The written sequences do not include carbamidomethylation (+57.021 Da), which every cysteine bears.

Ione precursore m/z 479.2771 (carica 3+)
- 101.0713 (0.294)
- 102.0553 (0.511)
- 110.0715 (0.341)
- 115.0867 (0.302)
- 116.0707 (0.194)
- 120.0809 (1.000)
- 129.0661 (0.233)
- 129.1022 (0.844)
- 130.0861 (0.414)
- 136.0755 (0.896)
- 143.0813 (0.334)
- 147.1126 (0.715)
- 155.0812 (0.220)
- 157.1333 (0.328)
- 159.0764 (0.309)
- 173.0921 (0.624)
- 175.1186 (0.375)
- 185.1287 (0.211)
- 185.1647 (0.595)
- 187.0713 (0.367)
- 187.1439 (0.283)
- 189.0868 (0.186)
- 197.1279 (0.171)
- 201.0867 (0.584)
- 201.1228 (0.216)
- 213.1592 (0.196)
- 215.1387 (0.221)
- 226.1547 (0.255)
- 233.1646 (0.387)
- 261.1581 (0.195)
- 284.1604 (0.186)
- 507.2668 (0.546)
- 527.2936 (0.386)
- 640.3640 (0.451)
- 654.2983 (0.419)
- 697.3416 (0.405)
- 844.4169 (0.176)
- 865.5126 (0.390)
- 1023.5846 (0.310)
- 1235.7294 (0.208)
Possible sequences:
1. AELVSAPKPEAPVK [90%]
Elemental formula: C65H110N16O20
Monoisotopic mass: 1434.8082 Da
Precursor error: +0.9 ppm
Explained intensity: 33%
Bond coverage: 5 of 13
Organism: Danio rerio
Order taken from the database: A1-E2, L3-V4, S5-A6, P7-K8, P9-V13
Labelled peaks: 102.0553 [Imm-E]; 129.1022 [y(1)-H2O]; 130.0861 [y(1)-NH3]; 147.1126 [y(1)]; 173.0921 [a(2)]; 201.0867 [b(2)]; 640.3640 [y(6)]; 865.5126 [y(8)]; 1023.5846 [y(10)]; 1235.7294 [y(12)]

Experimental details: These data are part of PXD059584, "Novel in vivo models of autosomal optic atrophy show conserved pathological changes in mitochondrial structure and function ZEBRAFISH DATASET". The sample comes from Danio rerio. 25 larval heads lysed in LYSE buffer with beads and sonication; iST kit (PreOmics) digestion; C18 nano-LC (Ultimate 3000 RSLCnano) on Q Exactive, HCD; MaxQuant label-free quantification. Experimental condition: material: larval heads. Protease: trypsin. Acquisition was done on Q Exactive. The peak lists were processed by MaxQuant, which moves fragments of known charge to their 1+ m/z.